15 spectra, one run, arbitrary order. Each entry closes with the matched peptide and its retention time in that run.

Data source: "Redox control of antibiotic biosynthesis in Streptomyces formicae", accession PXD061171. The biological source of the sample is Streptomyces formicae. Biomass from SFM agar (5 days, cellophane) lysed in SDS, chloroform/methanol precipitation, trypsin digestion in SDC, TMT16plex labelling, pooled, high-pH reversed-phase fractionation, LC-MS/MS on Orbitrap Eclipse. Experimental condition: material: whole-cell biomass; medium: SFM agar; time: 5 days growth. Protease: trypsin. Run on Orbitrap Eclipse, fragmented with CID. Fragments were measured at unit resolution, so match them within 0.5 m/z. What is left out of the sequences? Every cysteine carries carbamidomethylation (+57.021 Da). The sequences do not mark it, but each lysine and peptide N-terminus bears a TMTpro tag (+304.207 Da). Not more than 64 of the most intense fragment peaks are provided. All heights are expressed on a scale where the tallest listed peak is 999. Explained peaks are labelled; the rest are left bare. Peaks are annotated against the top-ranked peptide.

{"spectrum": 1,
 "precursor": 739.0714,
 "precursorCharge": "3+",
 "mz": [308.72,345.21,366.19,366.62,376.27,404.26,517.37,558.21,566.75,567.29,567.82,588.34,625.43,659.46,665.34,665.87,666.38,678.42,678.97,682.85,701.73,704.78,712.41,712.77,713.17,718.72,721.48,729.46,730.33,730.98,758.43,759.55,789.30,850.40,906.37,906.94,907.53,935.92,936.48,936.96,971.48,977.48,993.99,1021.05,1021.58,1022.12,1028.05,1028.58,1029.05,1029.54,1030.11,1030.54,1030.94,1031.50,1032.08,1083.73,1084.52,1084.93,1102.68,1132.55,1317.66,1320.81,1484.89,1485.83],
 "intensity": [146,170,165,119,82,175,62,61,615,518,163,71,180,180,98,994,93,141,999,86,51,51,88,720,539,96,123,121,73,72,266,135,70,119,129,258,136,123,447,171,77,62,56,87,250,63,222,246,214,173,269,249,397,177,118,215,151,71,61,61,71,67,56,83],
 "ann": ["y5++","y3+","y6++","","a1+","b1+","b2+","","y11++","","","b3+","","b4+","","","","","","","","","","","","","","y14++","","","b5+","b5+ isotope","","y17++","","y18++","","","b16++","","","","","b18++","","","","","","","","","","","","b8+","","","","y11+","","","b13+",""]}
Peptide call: VIAAVPLDGSAADDRDAVR, probability 99%
Elution time: 69.3 minutes

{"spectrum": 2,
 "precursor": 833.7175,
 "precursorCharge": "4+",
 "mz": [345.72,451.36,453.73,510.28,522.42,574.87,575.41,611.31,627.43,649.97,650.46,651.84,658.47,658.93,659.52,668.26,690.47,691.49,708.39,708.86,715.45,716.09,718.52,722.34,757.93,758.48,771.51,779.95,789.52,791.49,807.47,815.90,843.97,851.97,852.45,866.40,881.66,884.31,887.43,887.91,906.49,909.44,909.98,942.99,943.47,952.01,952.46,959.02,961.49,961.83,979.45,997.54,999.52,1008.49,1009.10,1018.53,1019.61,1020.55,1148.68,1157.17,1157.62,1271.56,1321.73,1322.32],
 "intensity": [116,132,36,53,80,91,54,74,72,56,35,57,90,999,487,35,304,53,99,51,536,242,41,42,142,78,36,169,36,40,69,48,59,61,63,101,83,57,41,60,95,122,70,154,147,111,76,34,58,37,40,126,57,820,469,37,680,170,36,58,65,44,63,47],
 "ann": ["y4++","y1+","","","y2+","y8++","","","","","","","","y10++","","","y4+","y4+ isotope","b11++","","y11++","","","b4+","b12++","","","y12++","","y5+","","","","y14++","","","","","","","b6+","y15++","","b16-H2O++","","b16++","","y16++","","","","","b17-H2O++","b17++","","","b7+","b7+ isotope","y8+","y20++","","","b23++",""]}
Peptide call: TVCGLALPEGLVDGSELPAPIFTPAAK, probability 99%
Elution time: 103.2 minutes

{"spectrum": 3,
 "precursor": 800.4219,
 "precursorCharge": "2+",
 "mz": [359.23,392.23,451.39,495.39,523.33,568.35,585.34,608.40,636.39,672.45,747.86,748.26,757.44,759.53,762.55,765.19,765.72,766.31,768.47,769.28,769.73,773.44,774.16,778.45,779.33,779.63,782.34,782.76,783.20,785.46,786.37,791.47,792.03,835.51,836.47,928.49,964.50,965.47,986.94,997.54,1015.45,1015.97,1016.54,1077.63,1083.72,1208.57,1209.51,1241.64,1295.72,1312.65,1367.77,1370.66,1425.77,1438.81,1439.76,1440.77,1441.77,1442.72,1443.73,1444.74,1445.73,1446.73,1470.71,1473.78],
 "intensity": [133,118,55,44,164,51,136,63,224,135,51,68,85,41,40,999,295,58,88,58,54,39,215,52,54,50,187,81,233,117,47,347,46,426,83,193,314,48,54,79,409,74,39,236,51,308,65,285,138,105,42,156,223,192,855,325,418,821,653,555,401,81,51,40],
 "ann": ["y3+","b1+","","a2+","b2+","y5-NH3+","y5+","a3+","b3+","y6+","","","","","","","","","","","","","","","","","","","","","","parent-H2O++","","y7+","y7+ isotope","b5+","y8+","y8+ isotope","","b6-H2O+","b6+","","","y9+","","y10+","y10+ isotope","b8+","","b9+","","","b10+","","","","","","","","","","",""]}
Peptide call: SMIEYSPEALR, probability 99%
Elution time: 71.0 minutes

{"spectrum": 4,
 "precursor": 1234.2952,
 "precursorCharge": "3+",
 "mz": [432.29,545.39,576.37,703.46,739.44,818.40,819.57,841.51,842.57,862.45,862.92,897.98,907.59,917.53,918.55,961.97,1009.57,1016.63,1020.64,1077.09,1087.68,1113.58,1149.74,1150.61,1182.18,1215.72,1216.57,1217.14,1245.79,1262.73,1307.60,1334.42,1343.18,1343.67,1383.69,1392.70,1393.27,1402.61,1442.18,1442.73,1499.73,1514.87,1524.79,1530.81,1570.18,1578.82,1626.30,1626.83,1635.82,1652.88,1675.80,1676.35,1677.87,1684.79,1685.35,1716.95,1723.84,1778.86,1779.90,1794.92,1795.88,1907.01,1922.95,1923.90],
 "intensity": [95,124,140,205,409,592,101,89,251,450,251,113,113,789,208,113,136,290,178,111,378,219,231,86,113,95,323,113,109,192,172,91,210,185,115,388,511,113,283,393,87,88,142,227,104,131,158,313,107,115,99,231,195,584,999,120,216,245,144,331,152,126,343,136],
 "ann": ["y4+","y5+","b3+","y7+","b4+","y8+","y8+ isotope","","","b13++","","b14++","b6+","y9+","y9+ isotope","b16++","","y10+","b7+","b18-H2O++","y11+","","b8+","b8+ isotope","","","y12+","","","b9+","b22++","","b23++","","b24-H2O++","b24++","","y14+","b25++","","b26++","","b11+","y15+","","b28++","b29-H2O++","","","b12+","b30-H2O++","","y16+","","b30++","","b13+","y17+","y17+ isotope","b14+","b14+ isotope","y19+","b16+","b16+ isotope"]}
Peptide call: VTAYPALELDM[Oxidation]QAAGATFQDAEAVVDGTLVSAR, probability 99%
Elution time: 107.6 minutes

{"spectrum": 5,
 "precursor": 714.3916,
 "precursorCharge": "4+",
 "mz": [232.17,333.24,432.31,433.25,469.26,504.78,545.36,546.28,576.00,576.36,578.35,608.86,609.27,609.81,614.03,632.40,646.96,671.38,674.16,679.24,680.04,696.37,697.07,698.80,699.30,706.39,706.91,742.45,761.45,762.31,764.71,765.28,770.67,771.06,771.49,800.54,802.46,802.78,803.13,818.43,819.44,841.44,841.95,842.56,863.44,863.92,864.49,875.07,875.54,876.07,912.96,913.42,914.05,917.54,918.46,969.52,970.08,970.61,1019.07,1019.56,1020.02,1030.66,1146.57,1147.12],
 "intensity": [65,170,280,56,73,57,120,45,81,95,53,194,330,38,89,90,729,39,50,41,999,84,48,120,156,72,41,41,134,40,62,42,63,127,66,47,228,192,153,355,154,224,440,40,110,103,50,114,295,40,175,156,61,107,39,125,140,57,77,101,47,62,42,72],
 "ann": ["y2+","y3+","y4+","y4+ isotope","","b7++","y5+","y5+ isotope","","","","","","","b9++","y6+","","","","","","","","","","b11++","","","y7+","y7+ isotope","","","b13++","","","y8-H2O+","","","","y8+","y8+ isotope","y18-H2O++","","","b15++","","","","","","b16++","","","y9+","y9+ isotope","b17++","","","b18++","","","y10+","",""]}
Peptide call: GPHDLIAFANAGADAVLVGESLVTGR, probability 99%
Elution time: 109.5 minutes

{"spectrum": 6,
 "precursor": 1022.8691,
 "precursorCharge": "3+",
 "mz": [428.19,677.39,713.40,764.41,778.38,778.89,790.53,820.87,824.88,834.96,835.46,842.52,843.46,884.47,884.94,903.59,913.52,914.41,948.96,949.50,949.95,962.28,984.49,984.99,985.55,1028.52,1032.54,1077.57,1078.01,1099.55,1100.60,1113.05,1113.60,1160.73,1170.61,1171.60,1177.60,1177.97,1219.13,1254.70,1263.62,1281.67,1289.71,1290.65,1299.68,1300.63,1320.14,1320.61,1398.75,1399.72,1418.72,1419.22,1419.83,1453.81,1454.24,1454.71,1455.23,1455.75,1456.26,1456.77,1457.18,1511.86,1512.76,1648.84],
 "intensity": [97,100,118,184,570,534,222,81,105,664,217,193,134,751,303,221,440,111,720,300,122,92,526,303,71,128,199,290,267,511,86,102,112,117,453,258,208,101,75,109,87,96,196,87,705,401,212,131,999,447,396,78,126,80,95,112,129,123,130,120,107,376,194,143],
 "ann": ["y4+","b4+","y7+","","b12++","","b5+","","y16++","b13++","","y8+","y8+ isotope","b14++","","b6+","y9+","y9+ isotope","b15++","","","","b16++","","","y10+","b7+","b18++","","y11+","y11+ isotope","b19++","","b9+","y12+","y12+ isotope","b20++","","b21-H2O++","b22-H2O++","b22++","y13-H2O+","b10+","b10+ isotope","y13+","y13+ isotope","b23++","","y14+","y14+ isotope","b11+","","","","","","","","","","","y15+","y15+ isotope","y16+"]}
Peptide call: TAAELLEGAEEHLVEAADAETALGPVR, probability 99%
Elution time: 106.3 minutes

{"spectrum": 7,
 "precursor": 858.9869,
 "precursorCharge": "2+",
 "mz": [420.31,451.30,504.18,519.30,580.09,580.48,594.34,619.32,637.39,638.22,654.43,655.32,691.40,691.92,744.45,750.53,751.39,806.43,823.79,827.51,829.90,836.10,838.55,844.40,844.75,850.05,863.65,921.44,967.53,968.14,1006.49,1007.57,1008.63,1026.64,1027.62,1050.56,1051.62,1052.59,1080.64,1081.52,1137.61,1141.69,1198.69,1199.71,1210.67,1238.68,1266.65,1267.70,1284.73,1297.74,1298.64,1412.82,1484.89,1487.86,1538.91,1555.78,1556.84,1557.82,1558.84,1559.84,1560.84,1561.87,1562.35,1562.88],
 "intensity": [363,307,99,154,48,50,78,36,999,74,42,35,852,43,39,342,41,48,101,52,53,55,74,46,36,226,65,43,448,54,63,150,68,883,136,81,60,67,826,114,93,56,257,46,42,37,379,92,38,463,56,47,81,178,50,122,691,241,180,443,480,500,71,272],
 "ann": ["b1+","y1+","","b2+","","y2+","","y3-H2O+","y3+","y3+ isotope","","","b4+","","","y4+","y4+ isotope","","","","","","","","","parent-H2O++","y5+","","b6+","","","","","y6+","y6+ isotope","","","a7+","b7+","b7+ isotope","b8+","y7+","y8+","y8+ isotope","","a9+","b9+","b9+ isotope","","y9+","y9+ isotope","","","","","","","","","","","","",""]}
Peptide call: DVGDYLIGEK, probability 99%
Elution time: 77.0 minutes

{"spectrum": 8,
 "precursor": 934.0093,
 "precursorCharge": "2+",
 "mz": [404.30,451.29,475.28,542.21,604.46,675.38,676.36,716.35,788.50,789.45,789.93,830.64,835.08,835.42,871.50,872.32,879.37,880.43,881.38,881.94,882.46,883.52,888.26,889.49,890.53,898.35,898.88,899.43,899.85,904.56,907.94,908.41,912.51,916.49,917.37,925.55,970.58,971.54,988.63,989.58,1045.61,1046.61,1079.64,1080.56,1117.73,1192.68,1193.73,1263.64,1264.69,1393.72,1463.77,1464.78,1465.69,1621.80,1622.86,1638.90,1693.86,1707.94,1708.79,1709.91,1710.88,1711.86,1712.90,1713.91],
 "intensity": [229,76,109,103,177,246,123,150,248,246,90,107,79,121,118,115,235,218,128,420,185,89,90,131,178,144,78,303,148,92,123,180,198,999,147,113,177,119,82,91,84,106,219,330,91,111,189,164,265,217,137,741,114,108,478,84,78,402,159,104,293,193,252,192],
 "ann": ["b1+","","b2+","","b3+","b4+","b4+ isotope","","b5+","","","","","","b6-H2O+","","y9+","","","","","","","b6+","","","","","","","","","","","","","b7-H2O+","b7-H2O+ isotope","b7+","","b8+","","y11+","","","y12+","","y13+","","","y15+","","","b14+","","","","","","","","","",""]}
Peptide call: VAEAITVGATTSTDAR, probability 99%
Elution time: 118.7 minutes

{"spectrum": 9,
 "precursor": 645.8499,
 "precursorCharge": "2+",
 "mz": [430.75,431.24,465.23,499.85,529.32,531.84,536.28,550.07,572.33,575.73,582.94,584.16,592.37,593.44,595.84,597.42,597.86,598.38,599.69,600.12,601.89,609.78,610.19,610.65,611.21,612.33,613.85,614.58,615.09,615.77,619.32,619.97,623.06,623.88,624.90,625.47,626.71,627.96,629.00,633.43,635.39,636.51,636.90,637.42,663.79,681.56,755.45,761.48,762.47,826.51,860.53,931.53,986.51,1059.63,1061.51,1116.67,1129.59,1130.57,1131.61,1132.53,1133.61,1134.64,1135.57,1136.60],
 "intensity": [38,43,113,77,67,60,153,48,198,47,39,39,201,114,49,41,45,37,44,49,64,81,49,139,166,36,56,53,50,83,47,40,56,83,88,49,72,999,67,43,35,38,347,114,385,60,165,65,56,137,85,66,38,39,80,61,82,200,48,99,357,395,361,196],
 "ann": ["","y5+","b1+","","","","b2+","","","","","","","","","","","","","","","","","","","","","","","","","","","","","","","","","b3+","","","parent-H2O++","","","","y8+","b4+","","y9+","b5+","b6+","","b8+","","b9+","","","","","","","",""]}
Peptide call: CAPQVAGAGR, probability 99%
Elution time: 40.3 minutes

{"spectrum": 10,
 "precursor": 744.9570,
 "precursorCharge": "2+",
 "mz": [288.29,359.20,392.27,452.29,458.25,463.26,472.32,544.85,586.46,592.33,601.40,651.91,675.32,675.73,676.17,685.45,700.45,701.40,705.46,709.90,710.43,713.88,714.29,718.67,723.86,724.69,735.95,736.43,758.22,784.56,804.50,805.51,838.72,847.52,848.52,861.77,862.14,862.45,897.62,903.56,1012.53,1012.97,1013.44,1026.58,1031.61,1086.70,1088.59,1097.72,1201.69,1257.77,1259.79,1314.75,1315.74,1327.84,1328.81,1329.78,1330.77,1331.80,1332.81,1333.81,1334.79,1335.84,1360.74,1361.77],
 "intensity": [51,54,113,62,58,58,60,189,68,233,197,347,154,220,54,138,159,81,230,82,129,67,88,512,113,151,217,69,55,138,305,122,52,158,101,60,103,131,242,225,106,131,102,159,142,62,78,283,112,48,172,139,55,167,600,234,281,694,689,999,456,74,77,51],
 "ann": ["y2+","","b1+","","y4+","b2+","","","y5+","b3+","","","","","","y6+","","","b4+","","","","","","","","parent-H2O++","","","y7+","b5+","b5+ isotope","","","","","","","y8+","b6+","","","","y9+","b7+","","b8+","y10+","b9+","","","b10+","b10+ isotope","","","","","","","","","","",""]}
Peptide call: SAELVVQGLLR, probability 99%
Elution time: 89.1 minutes

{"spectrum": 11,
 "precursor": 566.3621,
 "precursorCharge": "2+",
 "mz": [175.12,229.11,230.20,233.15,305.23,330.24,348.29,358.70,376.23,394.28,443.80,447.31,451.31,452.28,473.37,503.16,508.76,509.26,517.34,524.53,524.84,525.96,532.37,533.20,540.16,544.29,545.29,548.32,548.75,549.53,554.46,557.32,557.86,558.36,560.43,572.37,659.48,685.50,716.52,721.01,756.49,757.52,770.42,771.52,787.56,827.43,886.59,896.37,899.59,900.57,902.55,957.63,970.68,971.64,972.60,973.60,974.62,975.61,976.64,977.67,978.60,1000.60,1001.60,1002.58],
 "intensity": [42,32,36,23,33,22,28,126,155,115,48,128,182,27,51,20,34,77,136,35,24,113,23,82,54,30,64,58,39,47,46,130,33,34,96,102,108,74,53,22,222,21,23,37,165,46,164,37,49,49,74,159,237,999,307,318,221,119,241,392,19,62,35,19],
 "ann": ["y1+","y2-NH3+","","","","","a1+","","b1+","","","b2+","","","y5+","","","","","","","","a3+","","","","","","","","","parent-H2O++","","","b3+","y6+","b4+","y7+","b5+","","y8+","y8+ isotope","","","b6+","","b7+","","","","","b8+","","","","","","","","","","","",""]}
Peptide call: AAIVGAVAR, probability 99%
Elution time: 60.1 minutes

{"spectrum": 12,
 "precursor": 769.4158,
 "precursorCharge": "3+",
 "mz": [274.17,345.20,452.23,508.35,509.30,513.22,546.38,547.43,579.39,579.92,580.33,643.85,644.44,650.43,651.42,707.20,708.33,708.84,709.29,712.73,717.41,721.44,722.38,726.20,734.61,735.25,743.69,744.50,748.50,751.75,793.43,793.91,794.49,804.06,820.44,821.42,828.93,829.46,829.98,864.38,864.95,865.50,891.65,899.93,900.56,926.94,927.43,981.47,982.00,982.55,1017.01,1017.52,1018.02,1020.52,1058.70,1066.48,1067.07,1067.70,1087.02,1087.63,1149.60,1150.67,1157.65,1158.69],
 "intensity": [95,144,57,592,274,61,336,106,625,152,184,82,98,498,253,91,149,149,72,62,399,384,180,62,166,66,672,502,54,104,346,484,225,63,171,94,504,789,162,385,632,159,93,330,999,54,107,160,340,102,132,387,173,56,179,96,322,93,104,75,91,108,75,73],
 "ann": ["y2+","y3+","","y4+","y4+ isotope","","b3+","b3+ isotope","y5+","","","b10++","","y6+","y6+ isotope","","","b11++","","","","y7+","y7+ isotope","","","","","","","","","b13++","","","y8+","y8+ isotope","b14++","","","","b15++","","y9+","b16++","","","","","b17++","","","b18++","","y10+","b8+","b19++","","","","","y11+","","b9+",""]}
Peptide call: AAVPTDAQVEEAVAAAYAVR, probability 99%
Elution time: 88.8 minutes

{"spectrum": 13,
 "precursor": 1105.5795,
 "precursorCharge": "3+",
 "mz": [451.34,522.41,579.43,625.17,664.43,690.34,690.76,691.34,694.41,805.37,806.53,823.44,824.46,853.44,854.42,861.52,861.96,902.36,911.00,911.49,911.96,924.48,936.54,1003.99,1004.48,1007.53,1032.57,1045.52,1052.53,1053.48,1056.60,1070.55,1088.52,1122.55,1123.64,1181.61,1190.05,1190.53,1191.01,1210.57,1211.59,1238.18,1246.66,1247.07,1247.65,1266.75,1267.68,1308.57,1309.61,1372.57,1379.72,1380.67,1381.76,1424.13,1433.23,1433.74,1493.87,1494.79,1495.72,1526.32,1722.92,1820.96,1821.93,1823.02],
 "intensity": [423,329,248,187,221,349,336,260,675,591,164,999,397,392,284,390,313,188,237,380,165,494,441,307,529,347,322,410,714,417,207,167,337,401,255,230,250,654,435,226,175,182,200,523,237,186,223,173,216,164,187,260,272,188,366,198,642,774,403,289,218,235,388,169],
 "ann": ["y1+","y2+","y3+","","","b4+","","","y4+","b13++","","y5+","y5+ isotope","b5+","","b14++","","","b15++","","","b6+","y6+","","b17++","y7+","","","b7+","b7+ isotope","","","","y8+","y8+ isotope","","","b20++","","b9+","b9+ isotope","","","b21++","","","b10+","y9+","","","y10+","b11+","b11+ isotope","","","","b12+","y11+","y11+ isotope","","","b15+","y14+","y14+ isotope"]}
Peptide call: GEQAYAQGTGLIDIVDAWDAIEDGAK, probability 90%
Elution time: 106.1 minutes

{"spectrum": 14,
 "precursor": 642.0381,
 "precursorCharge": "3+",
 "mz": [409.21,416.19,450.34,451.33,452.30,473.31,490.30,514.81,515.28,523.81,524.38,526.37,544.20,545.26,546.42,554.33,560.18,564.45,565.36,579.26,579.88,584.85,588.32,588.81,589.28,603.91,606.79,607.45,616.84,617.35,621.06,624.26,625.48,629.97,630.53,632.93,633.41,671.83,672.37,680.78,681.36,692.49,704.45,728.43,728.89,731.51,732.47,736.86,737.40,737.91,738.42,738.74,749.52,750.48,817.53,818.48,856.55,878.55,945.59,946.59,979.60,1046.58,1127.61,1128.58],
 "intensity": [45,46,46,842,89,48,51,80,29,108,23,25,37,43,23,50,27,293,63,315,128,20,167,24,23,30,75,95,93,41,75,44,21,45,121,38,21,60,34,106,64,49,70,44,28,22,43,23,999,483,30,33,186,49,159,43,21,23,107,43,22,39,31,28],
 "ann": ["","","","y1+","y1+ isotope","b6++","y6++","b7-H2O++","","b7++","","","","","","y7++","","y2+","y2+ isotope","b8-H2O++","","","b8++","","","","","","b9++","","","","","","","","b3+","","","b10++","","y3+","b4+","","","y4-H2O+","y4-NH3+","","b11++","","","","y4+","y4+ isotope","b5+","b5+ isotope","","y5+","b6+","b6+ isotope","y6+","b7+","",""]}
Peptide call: VDNAIQTEGQLK, probability 99%
Elution time: 63.5 minutes

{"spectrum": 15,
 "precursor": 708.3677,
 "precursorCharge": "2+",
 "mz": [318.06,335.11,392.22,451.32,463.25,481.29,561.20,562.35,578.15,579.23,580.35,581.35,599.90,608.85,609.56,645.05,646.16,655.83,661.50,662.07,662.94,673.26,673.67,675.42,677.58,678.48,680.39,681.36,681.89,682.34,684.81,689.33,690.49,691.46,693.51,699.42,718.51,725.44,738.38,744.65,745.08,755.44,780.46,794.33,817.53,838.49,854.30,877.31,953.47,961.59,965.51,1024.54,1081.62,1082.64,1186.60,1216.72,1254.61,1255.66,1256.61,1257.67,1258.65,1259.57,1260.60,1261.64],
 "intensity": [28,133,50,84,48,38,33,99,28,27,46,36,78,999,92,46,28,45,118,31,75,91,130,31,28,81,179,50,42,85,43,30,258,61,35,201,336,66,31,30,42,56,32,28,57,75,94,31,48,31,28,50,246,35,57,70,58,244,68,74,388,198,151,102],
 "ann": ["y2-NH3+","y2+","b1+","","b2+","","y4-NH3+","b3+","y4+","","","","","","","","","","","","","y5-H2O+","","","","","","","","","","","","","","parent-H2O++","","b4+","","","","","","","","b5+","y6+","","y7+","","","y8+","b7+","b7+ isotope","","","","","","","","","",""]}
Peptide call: SAVYLNECR, probability 99%
Elution time: 52.4 minutes